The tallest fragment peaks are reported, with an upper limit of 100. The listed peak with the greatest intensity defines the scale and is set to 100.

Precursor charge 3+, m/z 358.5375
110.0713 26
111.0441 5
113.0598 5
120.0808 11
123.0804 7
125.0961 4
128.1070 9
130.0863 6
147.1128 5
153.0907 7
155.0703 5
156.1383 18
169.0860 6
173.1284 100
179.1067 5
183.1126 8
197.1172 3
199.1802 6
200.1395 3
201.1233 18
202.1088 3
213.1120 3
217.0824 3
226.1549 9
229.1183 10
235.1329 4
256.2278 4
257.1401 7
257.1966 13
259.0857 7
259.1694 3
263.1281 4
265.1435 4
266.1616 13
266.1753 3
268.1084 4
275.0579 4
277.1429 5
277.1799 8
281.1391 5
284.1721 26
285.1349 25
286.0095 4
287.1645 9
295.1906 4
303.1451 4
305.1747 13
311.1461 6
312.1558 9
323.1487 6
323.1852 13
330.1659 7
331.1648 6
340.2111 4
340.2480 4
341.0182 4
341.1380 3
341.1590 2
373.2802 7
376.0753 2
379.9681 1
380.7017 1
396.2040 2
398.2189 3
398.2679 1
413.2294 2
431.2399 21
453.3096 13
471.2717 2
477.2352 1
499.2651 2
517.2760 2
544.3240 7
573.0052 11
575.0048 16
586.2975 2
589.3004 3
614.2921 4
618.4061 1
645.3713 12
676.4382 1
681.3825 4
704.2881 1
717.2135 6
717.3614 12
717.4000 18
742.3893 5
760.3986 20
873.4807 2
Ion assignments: y1 147.1128, y2 284.1721, y3 431.2399, y4 544.3240, y5 645.3713, y6 760.3986, y6(2+) 380.7017, y7 873.4807, b2 201.1233, y1-NH3 130.0863, y2-H2O 266.1616, y3-H2O 413.2294, y6-H2O 742.3893, b2-H2O 183.1126, a2 173.1284, int. LDT-H2O 312.1558, int. LDT 330.1659, int. IFH 398.2189, int. DTIF 477.2352, int. TIFH 499.2651, immonium H 110.0713, immonium F 120.0808
Leading candidate: SILDTIFHK, probability 99%
Mods: none | Molecular formula: C50H80N12O14 | Calculated mass: 1072.5917 Da | Mass error: -1.0 ppm | Bonds covered: 7 of 8 | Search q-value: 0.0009 | Protein's organism: Homo sapiens | Precursor neutral mass: 1072.591 Da | Residues the ladder does not order: S1-I2

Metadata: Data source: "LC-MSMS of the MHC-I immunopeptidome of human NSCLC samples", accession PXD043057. The analysed material came from Homo sapiens. Recorded for this sample: material: lung tumor tissue; clinical group: non-small cell lung carcinoma; extract: MHC class I immunoprecipitation (W6/32), eluted peptides. Measurement was carried out with no protease digestion. The data come from orbitrap.